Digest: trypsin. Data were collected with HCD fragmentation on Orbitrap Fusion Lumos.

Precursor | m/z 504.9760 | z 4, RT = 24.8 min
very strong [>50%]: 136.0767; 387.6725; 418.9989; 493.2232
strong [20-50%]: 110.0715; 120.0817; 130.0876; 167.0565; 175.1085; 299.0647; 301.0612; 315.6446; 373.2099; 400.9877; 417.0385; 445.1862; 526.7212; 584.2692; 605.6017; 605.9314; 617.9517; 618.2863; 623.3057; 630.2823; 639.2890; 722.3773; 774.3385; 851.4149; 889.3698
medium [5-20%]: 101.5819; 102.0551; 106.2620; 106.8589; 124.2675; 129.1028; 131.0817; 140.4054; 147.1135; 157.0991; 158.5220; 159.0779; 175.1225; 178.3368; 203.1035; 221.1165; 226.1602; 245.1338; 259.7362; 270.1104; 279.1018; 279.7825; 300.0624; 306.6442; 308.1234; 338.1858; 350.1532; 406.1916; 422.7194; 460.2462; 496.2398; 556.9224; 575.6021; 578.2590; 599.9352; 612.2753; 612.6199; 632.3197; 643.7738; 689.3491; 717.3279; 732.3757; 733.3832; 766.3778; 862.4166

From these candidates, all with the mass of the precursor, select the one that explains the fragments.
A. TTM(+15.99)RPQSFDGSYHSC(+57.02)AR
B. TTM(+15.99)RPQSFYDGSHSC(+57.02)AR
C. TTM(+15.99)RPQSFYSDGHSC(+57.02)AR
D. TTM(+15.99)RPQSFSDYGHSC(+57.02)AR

B, peptide TTM(+15.99)RPQSFYDGSHSC(+57.02)AR. Matched b and y fragment ions: 9 for A, 13 for B, 11 for C and 10 for D.

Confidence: firm
Annotation: {"110.0715": "H immonium", "120.0817": "F immonium", "136.0767": "Y immonium", "175.1085": "a2+", "175.1225": "y1+", "203.1035": "b2+", "306.6442": "y5-H2O++", "315.6446": "y5++", "350.1532": "y6-H2O++", "387.6725": "y7++", "406.1916": "y3+", "445.1862": "y8++", "493.2232": "y4+", "526.7212": "y9++", "605.6017": "y15+++", "605.9314": "y15+++ iso1", "612.2753": "y5-H2O+", "630.2823": "y5+", "639.2890": "y16+++", "643.7738": "y11++", "717.3279": "y6+", "774.3385": "y7+", "889.3698": "y8+"}